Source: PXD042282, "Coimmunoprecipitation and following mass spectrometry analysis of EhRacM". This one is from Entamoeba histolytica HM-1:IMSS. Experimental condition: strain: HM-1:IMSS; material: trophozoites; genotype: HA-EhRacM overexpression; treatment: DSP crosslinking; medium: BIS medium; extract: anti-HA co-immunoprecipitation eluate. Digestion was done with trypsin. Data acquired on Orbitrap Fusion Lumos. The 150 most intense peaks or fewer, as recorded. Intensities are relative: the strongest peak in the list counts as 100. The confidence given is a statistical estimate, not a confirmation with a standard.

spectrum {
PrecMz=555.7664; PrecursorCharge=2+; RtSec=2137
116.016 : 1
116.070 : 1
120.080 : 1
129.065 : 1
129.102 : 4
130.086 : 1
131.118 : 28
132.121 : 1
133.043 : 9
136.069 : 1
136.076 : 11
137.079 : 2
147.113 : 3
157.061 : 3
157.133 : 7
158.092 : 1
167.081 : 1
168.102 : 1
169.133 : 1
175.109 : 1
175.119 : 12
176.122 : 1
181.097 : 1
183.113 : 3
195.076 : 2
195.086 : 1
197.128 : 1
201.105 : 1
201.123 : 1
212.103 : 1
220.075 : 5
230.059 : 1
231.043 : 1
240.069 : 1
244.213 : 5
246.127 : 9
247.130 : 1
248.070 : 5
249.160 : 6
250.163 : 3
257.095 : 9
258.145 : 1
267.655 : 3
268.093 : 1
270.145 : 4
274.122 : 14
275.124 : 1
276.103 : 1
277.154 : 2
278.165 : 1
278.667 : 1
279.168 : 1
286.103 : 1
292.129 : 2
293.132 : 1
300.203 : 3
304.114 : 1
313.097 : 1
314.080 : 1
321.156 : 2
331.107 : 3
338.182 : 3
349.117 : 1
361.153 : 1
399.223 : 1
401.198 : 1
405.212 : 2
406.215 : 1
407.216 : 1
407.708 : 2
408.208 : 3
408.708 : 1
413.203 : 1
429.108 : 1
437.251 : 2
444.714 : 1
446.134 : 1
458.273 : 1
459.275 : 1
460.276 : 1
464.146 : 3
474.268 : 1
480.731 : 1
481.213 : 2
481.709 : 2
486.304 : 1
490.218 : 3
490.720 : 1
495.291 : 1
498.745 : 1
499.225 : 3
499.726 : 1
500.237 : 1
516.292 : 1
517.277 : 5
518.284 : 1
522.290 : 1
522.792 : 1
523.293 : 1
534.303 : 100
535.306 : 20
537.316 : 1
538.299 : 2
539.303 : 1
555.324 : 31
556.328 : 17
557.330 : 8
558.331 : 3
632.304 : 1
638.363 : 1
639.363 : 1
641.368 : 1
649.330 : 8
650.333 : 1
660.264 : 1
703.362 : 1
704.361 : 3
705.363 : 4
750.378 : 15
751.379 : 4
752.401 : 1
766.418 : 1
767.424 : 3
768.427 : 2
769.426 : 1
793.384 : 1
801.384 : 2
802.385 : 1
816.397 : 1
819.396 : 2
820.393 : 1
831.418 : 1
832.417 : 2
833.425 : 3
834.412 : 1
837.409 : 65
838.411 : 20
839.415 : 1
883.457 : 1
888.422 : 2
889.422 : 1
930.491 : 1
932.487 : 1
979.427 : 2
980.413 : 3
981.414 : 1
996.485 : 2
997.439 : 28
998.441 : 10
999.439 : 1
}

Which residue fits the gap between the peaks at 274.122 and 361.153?
A gap of 87.031 fits serine (S), residue mass 87.032.

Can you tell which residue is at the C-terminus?
Arginine, symbol R.

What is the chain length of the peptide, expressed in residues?
Number of residues: 9.

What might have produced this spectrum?
  IC(+57.02)STDPVYR (confidence 99%)

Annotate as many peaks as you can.
133.043 → immonium C(cam)
136.076 → immonium Y
137.079 → immonium Y+i
158.092 → y1-NH3
169.133 → int(PV-CO)
175.119 → y1
176.122 → y1+i
197.128 → int(PV)
220.075 → int(C(+57.02)S-CO)
230.059 → int(C(+57.02)S-H2O)
246.127 → a2
247.130 → a2+i
248.070 → int(C(+57.02)S)
267.655 → y4(2+)
274.122 → b2
275.124 → b2+i
286.103 → int(STD-H2O)
304.114 → int(STD)
321.156 → y2-NH3
331.107 → int(C(+57.02)ST-H2O)
338.182 → y2
349.117 → int(C(+57.02)ST)
361.153 → b3
413.203 → int(TDPV)
437.251 → y3
464.146 → int(C(+57.02)STD)
490.218 → y8-H2O(2+)
490.720 → y8-H2O(2+)+i
499.225 → y8(2+)
499.726 → y8(2+)+i
516.292 → y4-H2O
517.277 → y4-NH3
518.284 → y4-NH3+i
534.303 → y4
535.306 → y4+i
632.304 → y5-NH3
649.330 → y5
650.333 → y5+i
750.378 → y6
751.379 → y6+i
819.396 → y7-H2O
820.393 → y7-H2O+i
837.409 → y7
838.411 → y7+i
839.415 → y7+2i
979.427 → y8-H2O
980.413 → y8-NH3
981.414 → y8-NH3+i
997.439 → y8
998.441 → y8+i
999.439 → y8+2i